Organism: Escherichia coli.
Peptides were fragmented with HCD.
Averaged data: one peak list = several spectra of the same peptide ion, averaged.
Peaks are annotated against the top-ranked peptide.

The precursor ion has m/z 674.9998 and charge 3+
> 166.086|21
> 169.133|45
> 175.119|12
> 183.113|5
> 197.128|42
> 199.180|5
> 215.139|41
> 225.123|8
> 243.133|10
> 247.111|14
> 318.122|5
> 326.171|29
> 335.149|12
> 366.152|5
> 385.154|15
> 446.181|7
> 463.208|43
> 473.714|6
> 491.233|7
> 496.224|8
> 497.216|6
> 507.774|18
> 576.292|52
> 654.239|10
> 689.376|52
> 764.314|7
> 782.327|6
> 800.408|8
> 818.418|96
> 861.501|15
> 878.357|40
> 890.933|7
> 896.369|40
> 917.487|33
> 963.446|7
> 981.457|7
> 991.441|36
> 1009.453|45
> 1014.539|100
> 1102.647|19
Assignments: {"y1 +R": 175.119, "y2 +C(cam)": 335.149, "y3 +Q": 463.208, "y4 +I": 576.292, "y5 +L": 689.376, "y6 +E": 818.418, "y7 +V": 917.487, "y8 +P": 1014.539, "y8^2+": 507.774, "y14^2+": 890.933, "b2 +EL": 243.133, "b6": 782.327, "b7 +N": 896.369, "b8 +I": 1009.453, "y2-NH3": 318.122, "y3-NH3": 446.181, "y6-H2O": 800.408, "b2-H2O": 225.123, "b3-H2O": 385.154, "b6-H2O": 764.314, "b7-H2O": 878.357, "b8-H2O": 991.441, "b8-H2O^2+": 496.224, "a2": 215.139, "a8": 981.457, "int PV-CO": 169.133, "int PV": 197.128, "int PVE": 326.171, "int NHN": 366.152}
Potential peptides:
- ELC(cam)QNHNIPVELIQC(cam)R [0.99]
PTMs: carbamidomethylation on C3 and carbamidomethylation on C15; Calculated mass: 2021.9775 Da; Cleavages seen: 11 of 15; Protein: PTS system galactitol-specific EIIB component (gatB, P37188); Residues: 25-40; Organism: Escherichia coli; Residues the ladder does not order: E1-L2, C3-H6